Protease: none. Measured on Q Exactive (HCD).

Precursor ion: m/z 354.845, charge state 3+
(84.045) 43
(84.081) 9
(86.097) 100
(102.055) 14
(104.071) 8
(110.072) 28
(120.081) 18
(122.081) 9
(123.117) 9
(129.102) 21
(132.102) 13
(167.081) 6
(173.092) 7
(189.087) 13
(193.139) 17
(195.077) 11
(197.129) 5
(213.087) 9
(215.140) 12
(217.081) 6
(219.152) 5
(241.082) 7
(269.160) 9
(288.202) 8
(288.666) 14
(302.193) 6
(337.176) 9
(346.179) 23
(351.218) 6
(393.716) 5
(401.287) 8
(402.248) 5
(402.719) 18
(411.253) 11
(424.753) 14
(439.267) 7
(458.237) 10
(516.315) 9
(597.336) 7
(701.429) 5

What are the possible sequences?
EEIDHAVHL [high]

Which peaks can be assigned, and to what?
84.045 E-H2O immonium; 86.097 L/I immonium; 102.055 a1; 110.072 H immonium; 132.102 y1; 241.082 b2-H2O; 269.160 y2; 288.666 y5^2+; 337.176 y6-H2O^2+; 346.179 y6^2+; 393.716 y7-H2O^2+; 402.719 y7^2+; 439.267 y4; 458.237 y8-H2O^2+